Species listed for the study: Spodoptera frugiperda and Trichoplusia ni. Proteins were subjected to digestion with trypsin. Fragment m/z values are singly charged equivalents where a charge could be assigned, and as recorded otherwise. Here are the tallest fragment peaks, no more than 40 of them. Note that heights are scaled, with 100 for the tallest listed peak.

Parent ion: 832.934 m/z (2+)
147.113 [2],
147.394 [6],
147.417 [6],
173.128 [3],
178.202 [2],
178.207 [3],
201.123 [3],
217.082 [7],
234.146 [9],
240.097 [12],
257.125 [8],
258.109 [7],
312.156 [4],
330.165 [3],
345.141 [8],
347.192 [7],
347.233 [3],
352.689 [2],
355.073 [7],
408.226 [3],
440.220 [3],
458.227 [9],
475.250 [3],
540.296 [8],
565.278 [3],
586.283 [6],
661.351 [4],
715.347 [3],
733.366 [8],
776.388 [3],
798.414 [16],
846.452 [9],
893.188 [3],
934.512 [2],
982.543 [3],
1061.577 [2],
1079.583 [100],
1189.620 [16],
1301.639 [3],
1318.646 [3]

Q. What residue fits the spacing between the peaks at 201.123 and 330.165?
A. Peak-to-peak difference 129.042; matches glutamate (E), residue mass 129.043.

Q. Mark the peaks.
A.
m/z 147.113: y1
m/z 234.146: y2
m/z 347.233: y3
m/z 661.351: y6
m/z 798.414: y7
m/z 982.543: y9
m/z 1079.583: y10
m/z 540.296: y10 2+
m/z 776.388: y14 2+
m/z 201.123: b2
m/z 330.165: b3
m/z 458.227: b4
m/z 586.283: b5
m/z 1318.646: b12
m/z 1061.577: y10-H2O
m/z 1189.620: y11-H2O
m/z 312.156: b3-H2O
m/z 440.220: b4-H2O
m/z 173.128: a2
m/z 217.082: int(SE)
m/z 240.097: int(EQ-H2O)
m/z 257.125: int(QQ)
m/z 258.109: int(EQ)
m/z 345.141: int(SEQ)

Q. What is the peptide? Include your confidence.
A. LSEQQPALHNAELSK [very strong, 99%]